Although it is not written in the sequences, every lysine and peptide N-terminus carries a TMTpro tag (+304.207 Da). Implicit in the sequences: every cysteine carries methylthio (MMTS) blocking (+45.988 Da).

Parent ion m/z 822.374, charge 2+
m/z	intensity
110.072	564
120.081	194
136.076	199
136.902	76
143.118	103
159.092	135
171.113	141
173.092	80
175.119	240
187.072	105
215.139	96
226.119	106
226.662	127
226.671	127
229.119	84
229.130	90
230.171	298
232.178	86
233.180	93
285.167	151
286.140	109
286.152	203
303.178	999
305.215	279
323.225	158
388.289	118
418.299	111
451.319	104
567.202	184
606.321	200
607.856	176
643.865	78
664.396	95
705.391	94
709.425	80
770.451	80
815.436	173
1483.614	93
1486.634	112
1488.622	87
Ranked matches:
- WDVLSGDCDQR [near certain, 99%]
Modified residues: only the fixed ones | Matched intensity: 37% | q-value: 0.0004 | From protein: Retinoblastoma-binding protein 5 (RBBP5, Q15291) | Observed mass: 1642.733 Da | Residues whose order the peaks leave open: W1-D2, L4-D7, C8-D9
Fragment annotation:
303.178  y2
305.215  tag ion
175.119  y1
286.152  y2-NH3
606.321  b2
567.202  y4
285.167  y2-H2O
159.092  imm. W
705.391  b3

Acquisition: Species sampled: Homo sapiens. Experimental condition: strain: LNCaP; material: nuclear lysate. The digestion used trypsin. The fragmentation method was HCD, and the measurements were made on Orbitrap Exploris 480.